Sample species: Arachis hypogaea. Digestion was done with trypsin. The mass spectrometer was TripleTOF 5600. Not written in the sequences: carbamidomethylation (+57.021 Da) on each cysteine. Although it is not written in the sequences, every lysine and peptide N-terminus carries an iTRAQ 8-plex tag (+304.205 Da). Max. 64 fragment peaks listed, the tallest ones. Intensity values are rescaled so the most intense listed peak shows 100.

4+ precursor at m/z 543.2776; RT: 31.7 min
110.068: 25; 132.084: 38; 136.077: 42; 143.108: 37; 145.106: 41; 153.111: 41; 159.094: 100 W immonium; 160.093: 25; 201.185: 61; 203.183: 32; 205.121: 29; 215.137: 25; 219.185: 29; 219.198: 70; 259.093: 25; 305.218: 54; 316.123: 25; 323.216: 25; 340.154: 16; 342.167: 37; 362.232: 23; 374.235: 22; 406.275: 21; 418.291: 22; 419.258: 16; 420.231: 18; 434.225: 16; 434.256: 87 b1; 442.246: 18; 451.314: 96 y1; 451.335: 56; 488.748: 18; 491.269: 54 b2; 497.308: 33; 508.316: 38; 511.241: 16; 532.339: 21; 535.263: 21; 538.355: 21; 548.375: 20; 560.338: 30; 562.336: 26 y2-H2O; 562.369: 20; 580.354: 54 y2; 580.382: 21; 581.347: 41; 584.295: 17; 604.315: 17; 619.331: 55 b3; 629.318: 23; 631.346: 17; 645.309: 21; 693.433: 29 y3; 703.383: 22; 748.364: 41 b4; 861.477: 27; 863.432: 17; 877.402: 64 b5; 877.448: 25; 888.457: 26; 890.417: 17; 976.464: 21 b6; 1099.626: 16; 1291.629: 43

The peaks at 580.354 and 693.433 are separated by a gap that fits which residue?
Taking the difference yields 113.079, in agreement with leucine or isoleucine (L/I), residue mass 113.084.

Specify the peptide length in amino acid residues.
Number of residues: 13.

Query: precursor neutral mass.
The calculation (m/z − 1.00728) × 4 returns 2169.081 Da.

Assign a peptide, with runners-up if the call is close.
#1 EGQEEVAEDWLEK 99%

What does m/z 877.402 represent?
The peak at m/z 877.402 is assigned to b5, which represents the first 5 residues (EGQEE), charge 1+.